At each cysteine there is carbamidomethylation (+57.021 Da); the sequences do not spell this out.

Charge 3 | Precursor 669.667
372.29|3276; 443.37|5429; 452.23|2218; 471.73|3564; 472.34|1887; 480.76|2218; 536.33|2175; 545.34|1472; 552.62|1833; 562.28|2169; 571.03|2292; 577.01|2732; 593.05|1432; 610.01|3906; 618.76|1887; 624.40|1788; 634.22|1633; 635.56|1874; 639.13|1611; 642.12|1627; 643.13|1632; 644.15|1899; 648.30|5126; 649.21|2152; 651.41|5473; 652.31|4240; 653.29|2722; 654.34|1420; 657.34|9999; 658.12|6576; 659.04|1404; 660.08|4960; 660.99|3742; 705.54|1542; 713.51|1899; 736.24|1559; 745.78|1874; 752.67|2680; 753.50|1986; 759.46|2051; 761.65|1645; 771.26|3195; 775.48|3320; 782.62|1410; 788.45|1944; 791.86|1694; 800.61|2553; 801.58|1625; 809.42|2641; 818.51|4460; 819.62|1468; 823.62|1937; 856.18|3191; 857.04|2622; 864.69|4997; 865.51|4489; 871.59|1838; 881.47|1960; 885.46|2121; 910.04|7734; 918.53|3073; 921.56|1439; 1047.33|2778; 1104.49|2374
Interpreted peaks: 648.30 is y5+; 818.51 is b15++; 372.29 is y3+; 771.26 is b7+; 918.53 is b8+ or y16++; 1047.33 is b9+; 809.42 is b15-H2O++; 1104.49 is b10+; 452.23 is y8++; 480.76 is y9++; 649.21 is y5+ M+1; 885.46 is y8-H2O+; 618.76 is y11++; 552.62 is b10++; 545.34 is y10++
Assignment: VAGDEWLFEGPGTYIPQK
Confidence in the match: 90%
Mods: none
Share of listed intensity explained: 23%
Bond coverage: 6 of 17
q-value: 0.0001
Source protein: Major vault protein (CGI_10024475, K1QQR1)
Position in protein: 140-157
Species: Magallana gigas
Neutral mass: 2005.979 Da
Residues the ladder does not order: V1-L7, P11-T13, Y14-I15, P16-K18

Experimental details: The sample was prepared from Magallana gigas. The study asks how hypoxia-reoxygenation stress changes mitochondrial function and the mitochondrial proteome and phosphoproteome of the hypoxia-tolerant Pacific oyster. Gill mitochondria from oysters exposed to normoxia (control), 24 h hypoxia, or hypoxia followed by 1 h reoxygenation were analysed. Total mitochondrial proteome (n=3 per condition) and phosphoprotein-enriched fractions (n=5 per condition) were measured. The sample: material: gill mitochondria; extract: phosphoprotein-enriched mitochondrial proteins. Digest: trypsin. Fragments were measured at unit resolution, so match them within 0.5 m/z.